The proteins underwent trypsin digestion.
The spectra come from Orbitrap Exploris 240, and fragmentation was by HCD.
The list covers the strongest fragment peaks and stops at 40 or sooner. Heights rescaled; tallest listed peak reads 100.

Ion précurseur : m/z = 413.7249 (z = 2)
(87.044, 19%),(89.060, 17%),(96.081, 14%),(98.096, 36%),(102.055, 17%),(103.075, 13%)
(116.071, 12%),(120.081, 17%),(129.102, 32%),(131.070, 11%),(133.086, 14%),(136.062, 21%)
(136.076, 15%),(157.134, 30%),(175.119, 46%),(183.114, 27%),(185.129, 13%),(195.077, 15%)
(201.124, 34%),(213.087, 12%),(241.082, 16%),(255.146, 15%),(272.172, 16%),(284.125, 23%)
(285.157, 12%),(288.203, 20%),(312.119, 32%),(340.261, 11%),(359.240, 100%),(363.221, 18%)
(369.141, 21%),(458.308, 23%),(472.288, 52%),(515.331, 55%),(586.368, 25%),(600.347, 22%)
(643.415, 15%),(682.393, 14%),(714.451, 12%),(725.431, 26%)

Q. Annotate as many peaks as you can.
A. 175.119 y(1) | 288.203 y(2) | 359.240 y(3) | 458.308 y(4) | 515.331 y(5) | 586.368 y(6) | 241.082 b(2) | 312.119 b(3) | 369.141 b(4) | 213.087 a(2) | 284.125 a(3) | 102.055 Imm-E

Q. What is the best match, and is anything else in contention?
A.
- [-17.0265]-QEAGVALR, probability 0.99